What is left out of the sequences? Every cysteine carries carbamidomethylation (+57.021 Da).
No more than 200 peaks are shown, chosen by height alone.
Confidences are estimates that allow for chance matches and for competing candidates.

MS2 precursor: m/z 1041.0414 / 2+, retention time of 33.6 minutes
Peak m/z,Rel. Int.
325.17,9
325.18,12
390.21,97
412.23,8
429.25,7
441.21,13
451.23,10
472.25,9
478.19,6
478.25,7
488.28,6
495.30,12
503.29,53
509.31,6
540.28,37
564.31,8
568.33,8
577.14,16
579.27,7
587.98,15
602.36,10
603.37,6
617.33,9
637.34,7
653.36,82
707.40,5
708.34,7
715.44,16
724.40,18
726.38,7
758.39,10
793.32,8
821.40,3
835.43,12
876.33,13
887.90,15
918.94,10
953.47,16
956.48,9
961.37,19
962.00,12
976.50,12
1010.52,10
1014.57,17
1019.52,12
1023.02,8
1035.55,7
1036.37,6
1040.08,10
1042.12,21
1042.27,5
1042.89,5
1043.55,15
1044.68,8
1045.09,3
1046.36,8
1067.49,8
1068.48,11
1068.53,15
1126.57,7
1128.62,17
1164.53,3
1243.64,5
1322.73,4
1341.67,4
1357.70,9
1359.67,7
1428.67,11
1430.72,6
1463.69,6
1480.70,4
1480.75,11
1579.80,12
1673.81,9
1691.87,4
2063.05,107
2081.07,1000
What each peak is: 390.21: y4, 503.29: y5, 602.36: y6, 715.44: y7, 1014.57: y11, 1128.62: y12, 1243.64: y13, 1357.70: y14, 835.43: y17^2, 962.00: y20^2, 540.28: b6, 653.36: b7, 724.40: b8, 953.47: b10, 1067.49: b11, 1691.87: b18, 821.40: b9-NH3, 1164.53: b13-NH3, 2081.07: p, 603.37: y6 13C
Rank 1: ASGPVQIANDNGGGQLVISGAR
Reliability: highly likely, 90%
Formula: C86H145N29O31
Precursor error: +1.0 ppm
Share of listed intensity explained: 69%
Cleavages seen: 12 of 21
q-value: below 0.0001
Order not fixed by the main ion series: A1-S2, G3-V5, G12-Q15, S19-R22

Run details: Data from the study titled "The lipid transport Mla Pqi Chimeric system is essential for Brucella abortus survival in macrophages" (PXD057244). The sample material stems from Brucella abortus. The study characterises Mpc, a lipid transport complex with homology to the Mla and Pqi systems, in Brucella abortus, looking at its roles in envelope stress tolerance, macrophage survival and outer membrane vesicle lipid composition. This proteomics dataset is a Strep-tag pull-down of MpcA from a strain carrying chromosomal MpcA-StrepTag, used to identify its interaction partners. Recorded for this sample: material: cell lysate; extract: Strep-tag affinity pull-down of MpcA (MagStrep XT beads). The peptides come from proteins digested with trypsin. MS used: timsTOF Pro.